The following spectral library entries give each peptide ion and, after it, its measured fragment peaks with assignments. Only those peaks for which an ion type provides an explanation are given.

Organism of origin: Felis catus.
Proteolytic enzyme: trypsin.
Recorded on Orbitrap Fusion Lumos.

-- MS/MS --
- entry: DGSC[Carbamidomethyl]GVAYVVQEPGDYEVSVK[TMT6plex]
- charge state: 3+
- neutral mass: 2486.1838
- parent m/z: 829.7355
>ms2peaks
| 136.075 | 19 | <immonium Y>
| 155.081 | 6 | <int PG>
| 228.133 | 9 | <int VQ>
| 230.169 | 23 | <tag ion>
| 258.107 | 8 | <int QE>
| 270.108 | 33 | <int PGD>
| 293.112 | 10 | <int YE>
| 317.127 | 5 | <int C[Carbamidomethyl]GV>
| 334.175 | 7 | <int VAY>
| 376.275 | 68 | <y1>
| 433.172 | 9 | <int PGDY>
| 475.343 | 35 | <y2>
| 558.196 | 8 | <b6-18>
| 562.213 | 22 | <int PGDYE>
| 562.375 | 100 | <y3>
| 576.204 | 6 | <b6>
| 611.828 | 10 | <y9(2+)>
| 629.232 | 6 | <b7-18>
| 647.245 | 9 | <b7>
| 661.281 | 6 | <int PGDYEV>
| 661.443 | 49 | <y4>
| 790.484 | 16 | <y5>
| 792.298 | 7 | <b8-18>
| 810.308 | 8 | <b8>
| 909.377 | 10 | <b9>
| 953.547 | 10 | <y6>
| 1125.592 | 6 | <y8>
| 1222.646 | 25 | <y9>
Match confidence: confident, 99%

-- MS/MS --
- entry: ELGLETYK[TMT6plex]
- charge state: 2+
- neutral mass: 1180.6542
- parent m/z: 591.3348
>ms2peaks
| 136.075 | 8 | <immonium Y>
| 215.138 | 22 | <a2>
| 225.123 | 17 | <b2-18>
| 230.170 | 79 | <tag ion>
| 243.134 | 10 | <b2>
| 300.155 | 14 | <b3>
| 376.275 | 100 | <y1>
| 539.339 | 29 | <y2>
| 640.386 | 54 | <y3>
| 751.419 | 14 | <y4-18>
| 769.429 | 50 | <y4>
| 939.533 | 22 | <y6>
Match confidence: confident, 99%

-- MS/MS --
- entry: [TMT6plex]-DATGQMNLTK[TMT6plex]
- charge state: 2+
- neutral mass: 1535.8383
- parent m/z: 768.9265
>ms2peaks
| 230.169 | 100 | <tag ion>
| 345.196 | 62 | <b1>
| 376.275 | 62 | <y1>
| 416.234 | 30 | <b2>
| 477.321 | 52 | <y2>
| 517.280 | 17 | <b3>
| 574.301 | 22 | <b4>
| 590.406 | 11 | <y3>
| 674.364 | 22 | <a5>
| 702.361 | 42 | <b5>
| 704.451 | 35 | <y4>
| 759.921 | 52 | <prec-18(2+)>
| 760.413 | 35 | <prec-17(2+)>
| 833.398 | 28 | <b6>
| 835.485 | 22 | <y5>
| 947.445 | 43 | <b7>
| 1020.567 | 18 | <y7>
| 1032.536 | 18 | <a8>
| 1060.528 | 30 | <b8>
| 1121.618 | 15 | <y8>
| 1161.577 | 20 | <b9>
| 1192.652 | 15 | <y9>
Match confidence: confident, 99%